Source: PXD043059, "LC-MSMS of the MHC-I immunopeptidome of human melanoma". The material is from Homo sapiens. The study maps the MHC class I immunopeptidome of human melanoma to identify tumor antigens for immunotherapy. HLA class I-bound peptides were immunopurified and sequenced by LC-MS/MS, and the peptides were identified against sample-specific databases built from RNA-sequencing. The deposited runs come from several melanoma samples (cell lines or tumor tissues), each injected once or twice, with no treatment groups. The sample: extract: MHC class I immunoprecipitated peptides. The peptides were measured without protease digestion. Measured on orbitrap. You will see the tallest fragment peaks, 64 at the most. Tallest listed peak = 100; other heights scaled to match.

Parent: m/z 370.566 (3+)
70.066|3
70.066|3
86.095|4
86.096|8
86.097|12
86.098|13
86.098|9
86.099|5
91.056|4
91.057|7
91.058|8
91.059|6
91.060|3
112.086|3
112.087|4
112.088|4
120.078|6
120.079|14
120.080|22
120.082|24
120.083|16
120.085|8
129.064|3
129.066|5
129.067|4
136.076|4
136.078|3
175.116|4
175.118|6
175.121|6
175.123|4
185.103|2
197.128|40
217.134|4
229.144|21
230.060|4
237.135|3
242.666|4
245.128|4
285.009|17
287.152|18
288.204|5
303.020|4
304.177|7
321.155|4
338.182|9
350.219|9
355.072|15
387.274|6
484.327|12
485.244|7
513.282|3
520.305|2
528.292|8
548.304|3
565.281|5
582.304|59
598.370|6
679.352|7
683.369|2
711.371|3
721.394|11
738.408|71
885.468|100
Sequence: IVHYIPVIR
P(correct): 90%
Elemental formula: C54H88N14O11; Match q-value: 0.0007; Source protein: Vacuolar protein sorting-associated protein 54 (VPS54, Q9P1Q0); Protein positions: 817-825; Taxon: Homo sapiens; Observed mass: 1108.676 Da; Order taken from the database: I1-H3
Annotated peaks: 70.07: imm. P | 86.10: imm. L/I | 112.09: imm. R-17 | 136.08: imm. Y | 175.12: y(1) | 242.67: y(4)^2 | 288.20: y(2) | 350.22: b(3) | 387.27: y(3) | 484.33: y(4) | 513.28: b(4)